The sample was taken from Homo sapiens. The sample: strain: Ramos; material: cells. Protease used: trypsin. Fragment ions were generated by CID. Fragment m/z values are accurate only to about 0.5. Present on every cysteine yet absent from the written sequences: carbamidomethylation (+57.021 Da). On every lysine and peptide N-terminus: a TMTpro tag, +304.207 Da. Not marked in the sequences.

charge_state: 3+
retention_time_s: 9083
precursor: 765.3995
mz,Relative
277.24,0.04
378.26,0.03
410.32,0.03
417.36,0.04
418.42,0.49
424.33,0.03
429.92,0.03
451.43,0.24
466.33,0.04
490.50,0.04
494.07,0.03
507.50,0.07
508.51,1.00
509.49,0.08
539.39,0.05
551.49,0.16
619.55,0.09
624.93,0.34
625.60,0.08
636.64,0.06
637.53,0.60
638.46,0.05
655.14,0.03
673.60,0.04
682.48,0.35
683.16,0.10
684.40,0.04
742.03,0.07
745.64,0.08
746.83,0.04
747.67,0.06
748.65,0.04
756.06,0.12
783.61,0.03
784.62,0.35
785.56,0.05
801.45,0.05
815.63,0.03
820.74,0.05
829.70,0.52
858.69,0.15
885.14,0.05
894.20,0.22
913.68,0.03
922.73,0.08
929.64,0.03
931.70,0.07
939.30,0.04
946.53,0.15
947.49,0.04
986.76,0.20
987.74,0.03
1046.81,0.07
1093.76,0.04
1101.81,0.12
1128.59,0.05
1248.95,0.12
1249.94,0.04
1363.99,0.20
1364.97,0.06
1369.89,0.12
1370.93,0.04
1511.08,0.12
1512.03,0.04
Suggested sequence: LPDDLQDFDFFEGK, probability 99%
PTMs: only the fixed ones
Monoisotopic mass: 2293.1764 Da
Mass error: +0.1 ppm
Bonds covered: 11 of 13
Source protein: INO80 complex subunit D (INO80D, Q53TQ3)
Order not shown by the fragments: P2-D4
Marked peaks:
- y2, 508.51
- y3, 637.53
- b11²⁺, 829.70
- b1, 418.42
- y4, 784.62
- b9²⁺, 682.48
- b8²⁺, 624.93
- y1, 451.43
- b12²⁺, 894.20
- b6, 986.76
- b9, 1363.99
- b7²⁺, 551.49
- b5, 858.69
- b10, 1511.08
- b10²⁺, 756.06
- b7, 1101.81
- b8, 1248.95
- y3-H2O, 619.55
- b13²⁺, 922.73
- y2 isotope, 509.49
- b4, 745.64
- y6, 1046.81
- y5, 931.70
- b9 isotope, 1364.97
- b12-H2O²⁺, 885.14
- b11-H2O²⁺, 820.74
- y3 isotope, 638.46
- y4 isotope, 785.56
- y13²⁺, 939.30
- y2-H2O, 490.50
- b8 isotope, 1249.94
- b9-H2O²⁺, 673.60
- b4 isotope, 746.83
- b10 isotope, 1512.03
- y8²⁺, 655.14
- b6 isotope, 987.74